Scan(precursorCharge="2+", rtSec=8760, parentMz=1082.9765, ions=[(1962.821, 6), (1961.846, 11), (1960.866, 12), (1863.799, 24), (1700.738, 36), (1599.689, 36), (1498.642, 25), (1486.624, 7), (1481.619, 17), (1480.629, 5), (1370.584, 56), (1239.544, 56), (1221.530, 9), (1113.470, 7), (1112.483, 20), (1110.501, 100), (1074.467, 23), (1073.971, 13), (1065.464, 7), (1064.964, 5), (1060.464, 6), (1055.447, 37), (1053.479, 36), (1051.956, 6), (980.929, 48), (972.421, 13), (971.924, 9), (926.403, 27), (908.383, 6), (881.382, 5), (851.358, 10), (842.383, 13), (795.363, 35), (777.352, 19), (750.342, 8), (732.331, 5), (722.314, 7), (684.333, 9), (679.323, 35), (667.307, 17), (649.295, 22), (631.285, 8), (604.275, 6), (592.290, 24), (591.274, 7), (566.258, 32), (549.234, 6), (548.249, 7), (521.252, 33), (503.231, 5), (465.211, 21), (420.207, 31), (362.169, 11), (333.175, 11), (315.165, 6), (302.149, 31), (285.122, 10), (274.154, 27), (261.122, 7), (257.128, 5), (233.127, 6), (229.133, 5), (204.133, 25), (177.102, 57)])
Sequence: [Carbamidomethyl]-FPYTTQMEGPNYSATSEGK (confidence 0.70); else none of these (confidence 0.30)
Precursor neutral mass: 2163.938 Da
Marked peaks:
204.133  y(2)
333.175  y(3)
420.207  y(4)
521.252  y(5)
592.290  y(6)
679.323  y(7)
842.383  y(8)
1053.479  y(10)
1110.501  y(11)
1239.544  y(12)
1370.584  y(13)
1498.642  y(14)
1599.689  y(15)
1700.738  y(16)
1863.799  y(17)
1960.866  y(18)
980.929  y(18)^2+
302.149  b(2)
465.211  b(3)
566.258  b(4)
667.307  b(5)
795.363  b(6)
926.403  b(7)
1055.447  b(8)
1486.624  b(12)
315.165  y(3)-18
1221.530  y(12)-18
1480.629  y(14)-18
1481.619  y(14)-17
971.924  y(18)-18^2+
972.421  y(18)-17^2+
548.249  b(4)-18
649.295  b(5)-18
777.352  b(6)-18
177.102  a(1)
274.154  a(2)
1073.971  parent-18^2+
1074.467  parent-17^2+
233.127  int. PY-28
261.122  int. PY
362.169  int. PYT
591.274  int. PYTTQ
722.314  int. PYTTQM

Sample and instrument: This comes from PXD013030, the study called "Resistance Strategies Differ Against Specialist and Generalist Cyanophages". Conditions of this sample: organism: Synechococcus; treatment: cyanophage infection. Peptides were generated by digestion with trypsin. Instrument = Q Exactive; fragmentation = HCD.